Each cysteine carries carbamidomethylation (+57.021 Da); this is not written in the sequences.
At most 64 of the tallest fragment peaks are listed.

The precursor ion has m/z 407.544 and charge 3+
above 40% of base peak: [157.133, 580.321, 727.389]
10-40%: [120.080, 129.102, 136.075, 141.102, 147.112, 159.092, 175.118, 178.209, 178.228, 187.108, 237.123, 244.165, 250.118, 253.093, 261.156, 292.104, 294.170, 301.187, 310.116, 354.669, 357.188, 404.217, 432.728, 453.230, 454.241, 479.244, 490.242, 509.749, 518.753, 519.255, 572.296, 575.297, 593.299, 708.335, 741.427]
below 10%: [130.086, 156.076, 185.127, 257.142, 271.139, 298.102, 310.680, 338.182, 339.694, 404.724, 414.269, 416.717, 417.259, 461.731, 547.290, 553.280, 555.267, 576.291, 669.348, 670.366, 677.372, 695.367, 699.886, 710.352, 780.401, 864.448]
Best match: AIGDHFYK(gg)R
How sure: 99%
Monoisotopic mass: 1219.6098 Da; Matched intensity: 51%; Bonds covered: 8 of 8; Protein: Protein phosphatase 1G (PPM1G, O15355); Organism: Homo sapiens; Neutral mass: 1219.610 Da; Order taken from the database: none
Interpreted peaks: Imm-F at 120.080 | Imm-Y at 136.075 | a2 at 157.133 | y1 at 175.118 | b2 at 185.127 | int. DH at 253.093 | int. GDH at 310.116 | y2 at 417.259 | y5²⁺ at 432.728 | y6²⁺ at 490.242 | y7-H2O²⁺ at 509.749 | y7²⁺ at 518.753 | y7²⁺ M+1 at 519.255 | int. FYK(gg) at 553.280 | y8²⁺ at 575.297 | y3 at 580.321 | y4 at 727.389 | y5 at 864.448
Probable second peptide in the scan: RHWGGNVLGPK/3 at m/z 407.56, with y1 at 147.112 | y2 at 244.165 | b2 at 294.170 | y3 at 301.187 | y4 at 414.269 | b6 at 708.335 | y8 at 741.427

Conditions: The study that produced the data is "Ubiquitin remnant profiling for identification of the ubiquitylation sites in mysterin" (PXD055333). Sample from Homo sapiens. Recorded for this sample: strain: HEK293T; material: cells; genotype: mysterin RING finger mutant (H4014N) overexpression; extract: K-ε-GG ubiquitin remnant peptide enrichment. The enzyme used for digestion was trypsin. Fragment spectra were generated by HCD and measured on Orbitrap Fusion Lumos.